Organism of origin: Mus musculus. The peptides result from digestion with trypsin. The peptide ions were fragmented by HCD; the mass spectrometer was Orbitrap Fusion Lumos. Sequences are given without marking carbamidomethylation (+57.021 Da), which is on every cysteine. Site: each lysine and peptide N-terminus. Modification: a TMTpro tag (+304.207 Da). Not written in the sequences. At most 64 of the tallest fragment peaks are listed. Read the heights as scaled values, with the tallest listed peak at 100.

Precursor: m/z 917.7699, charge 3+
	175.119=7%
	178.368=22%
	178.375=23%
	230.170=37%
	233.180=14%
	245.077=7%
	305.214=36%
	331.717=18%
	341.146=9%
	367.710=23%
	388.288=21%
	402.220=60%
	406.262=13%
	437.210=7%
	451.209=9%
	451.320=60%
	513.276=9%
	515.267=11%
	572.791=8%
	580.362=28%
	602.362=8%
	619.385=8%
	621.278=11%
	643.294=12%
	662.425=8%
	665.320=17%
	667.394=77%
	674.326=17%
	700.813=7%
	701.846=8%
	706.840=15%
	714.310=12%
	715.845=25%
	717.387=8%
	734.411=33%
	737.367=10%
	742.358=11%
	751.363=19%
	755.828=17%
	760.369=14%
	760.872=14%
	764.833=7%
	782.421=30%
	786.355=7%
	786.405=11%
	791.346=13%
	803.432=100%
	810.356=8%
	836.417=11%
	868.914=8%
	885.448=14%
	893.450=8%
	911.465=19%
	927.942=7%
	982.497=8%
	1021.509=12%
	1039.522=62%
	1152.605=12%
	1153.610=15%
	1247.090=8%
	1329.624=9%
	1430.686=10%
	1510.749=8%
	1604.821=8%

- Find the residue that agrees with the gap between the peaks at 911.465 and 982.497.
  With a residue mass of 71.037, alanine (A) matches the gap of 71.032.

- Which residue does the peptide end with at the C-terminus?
  Lysine [K].

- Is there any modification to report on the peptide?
  Yes, list phosphorylation on S5.

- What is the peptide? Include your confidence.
  TGRDS[Phospho]PENGETAIGAEDSEK (prob. 0.99)

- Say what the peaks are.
  internal-ED = 245.077, intact tag = 305.214, internal-PEN = 341.146, b4^2 = 367.710, b5-98^2 = 402.220, b1 = 406.262, b5^2 = 451.209, y1 = 451.320, b7-98^2 = 515.267, y2 = 580.362, b3-17 = 602.362, b3 = 619.385, b8^2 = 621.278, b10-98^2 = 665.320, y3 = 667.394, b10^2 = 714.310, b11-98^2 = 715.845, b4-17 = 717.387, b4 = 734.411, b12-98^2 = 751.363, b11-18^2 = 755.828, b11^2 = 764.833, y4 = 782.421, b12-18^2 = 791.346, b5-98 = 803.432, b14-98^2 = 836.417, y14-17^2 = 868.914, y5-18 = 893.450, y5 = 911.465, y6 = 982.497, y7-18 = 1021.509, y7 = 1039.522, y8 = 1152.605, y8 iso1 = 1153.610, b10-98 = 1329.624, b11-98 = 1430.686, y12 = 1510.749

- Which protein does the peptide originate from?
  Formin-binding protein 4 (Fnbp4, Q6ZQ03), residues 483 to 502.

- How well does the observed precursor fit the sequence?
  Theoretical m/z = 917.7704, thus error = -0.5 ppm.

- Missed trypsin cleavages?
  Yes, 1: after R3.

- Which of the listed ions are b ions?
  b1, b3, b4, b5, b8, b10 and b11.